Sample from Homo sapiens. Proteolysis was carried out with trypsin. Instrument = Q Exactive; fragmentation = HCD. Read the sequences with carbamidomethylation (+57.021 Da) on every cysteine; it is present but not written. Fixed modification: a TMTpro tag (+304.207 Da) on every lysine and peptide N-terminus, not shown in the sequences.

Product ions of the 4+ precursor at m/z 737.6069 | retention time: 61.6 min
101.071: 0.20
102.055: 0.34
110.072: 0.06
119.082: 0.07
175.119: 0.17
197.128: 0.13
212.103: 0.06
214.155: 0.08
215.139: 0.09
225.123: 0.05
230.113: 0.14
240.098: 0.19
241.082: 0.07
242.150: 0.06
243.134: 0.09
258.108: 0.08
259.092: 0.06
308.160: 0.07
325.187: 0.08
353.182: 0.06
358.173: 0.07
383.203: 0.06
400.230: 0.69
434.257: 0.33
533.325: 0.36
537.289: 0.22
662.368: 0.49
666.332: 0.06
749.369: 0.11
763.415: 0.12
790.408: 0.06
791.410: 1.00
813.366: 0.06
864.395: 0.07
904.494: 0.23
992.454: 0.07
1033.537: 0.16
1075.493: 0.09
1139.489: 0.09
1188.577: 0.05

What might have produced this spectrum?
EVEELEQLTQQLM(+15.99)QDM(+15.99)EHPQR - 99%

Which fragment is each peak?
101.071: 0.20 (imm(Q))
102.055: 0.34 (imm(E))
110.072: 0.06 (imm(H))
119.082: 0.07 (unknown)
175.119: 0.17 (y(1))
197.128: 0.13 (int(LT-18))
212.103: 0.06 (int(TQ-18))
214.155: 0.08 (int(QL-28))
215.139: 0.09 (int(LT))
225.123: 0.05 (int(EL-18))
230.113: 0.14 (int(TQ))
240.098: 0.19 (int(EQ-18))
241.082: 0.07 (int(EE-18))
242.150: 0.06 (int(QL))
243.134: 0.09 (int(EL))
258.108: 0.08 (int(EQ))
259.092: 0.06 (int(EE))
308.160: 0.07 (unknown)
325.187: 0.08 (unknown)
353.182: 0.06 (unknown)
358.173: 0.07 (int(TQQ))
383.203: 0.06 (y(3)-17)
400.230: 0.69 (y(3))
434.257: 0.33 (b(1))
533.325: 0.36 (b(2))
537.289: 0.22 (y(4))
662.368: 0.49 (b(3))
666.332: 0.06 (y(5))
749.369: 0.11 (y(6)-64)
763.415: 0.12 (a(4))
790.408: 0.06 (unknown)
791.410: 1.00 (b(4))
813.366: 0.06 (y(6))
864.395: 0.07 (y(7)-64)
904.494: 0.23 (b(5))
992.454: 0.07 (y(8)-64)
1033.537: 0.16 (b(6))
1075.493: 0.09 (unknown)
1139.489: 0.09 (y(9)-64)
1188.577: 0.05 (unknown)

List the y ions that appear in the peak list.
y1, y3, y4, y5 and y6.

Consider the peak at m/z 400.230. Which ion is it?
m/z 400.230 represents y(3), namely the last 3 residues (PQR), charge 1+.

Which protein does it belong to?
Zyxin (ZYX, Q15942), residues 355 to 375.